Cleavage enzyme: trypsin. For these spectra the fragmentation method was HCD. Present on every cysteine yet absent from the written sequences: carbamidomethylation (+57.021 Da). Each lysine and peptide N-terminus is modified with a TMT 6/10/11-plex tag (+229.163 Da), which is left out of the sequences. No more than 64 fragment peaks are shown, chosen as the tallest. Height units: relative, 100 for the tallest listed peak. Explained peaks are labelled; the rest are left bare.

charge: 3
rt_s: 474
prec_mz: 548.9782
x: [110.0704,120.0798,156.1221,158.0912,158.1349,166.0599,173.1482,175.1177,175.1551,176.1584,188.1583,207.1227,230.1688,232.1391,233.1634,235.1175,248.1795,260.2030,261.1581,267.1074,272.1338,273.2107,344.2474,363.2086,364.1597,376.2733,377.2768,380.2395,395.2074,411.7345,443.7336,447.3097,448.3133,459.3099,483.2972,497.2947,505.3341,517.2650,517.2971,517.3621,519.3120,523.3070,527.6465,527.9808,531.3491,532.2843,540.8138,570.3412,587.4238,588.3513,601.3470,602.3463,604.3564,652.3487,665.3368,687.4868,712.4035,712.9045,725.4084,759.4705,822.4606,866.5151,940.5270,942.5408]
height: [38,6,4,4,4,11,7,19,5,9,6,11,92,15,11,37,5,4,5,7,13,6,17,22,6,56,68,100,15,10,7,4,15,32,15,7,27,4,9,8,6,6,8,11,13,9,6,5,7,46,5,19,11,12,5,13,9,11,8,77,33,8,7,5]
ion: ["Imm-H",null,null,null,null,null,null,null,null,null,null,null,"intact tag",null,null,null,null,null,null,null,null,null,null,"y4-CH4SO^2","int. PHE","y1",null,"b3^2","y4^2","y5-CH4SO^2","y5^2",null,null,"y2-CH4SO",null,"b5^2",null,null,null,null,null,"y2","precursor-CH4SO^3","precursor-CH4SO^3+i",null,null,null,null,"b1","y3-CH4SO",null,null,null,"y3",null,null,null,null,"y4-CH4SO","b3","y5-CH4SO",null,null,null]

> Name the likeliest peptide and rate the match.
KGDPHEM[Oxidation]K
Confidence in the match: 0.99
Could also be: none close

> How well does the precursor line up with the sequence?
Theoretical m/z = 548.9831, thus error = -8.9 ppm.

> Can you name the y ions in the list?
y1, y2, y3, y4 and y5.